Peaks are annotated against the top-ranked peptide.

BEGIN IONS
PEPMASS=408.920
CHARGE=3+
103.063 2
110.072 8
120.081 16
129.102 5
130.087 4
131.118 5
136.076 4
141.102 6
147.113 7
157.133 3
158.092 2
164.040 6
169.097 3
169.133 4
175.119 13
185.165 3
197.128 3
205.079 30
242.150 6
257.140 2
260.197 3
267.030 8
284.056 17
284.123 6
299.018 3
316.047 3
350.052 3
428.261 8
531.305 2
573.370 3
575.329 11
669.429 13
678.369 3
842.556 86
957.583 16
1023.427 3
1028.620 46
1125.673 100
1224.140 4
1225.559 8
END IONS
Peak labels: y1 (175.119); y5 (573.370); y7 (842.556); y8 (957.583); y9 (1028.620); y10 (1125.673); b2 (197.128); y1-NH3 (158.092); a2 (169.133); int. PA-CO (141.102); int. PA (169.097); int. PAD (284.123)
Sequence: VPADIRITAIR
Assignment confidence: 99%
Bonds covered: 6 of 10
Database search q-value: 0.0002
Species: Danio rerio
Measured neutral mass: 1223.738 Da
Order not shown by the fragments: I5-R6, I7-I10

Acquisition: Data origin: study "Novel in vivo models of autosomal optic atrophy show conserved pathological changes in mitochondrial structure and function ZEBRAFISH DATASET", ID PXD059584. Taxonomy: Danio rerio. Experimental condition: material: larval heads. Protein cleavage by trypsin. Instrument = Q Exactive. Peaks come from MaxQuant's processed lists, in which most multiply charged fragments are given as 1+.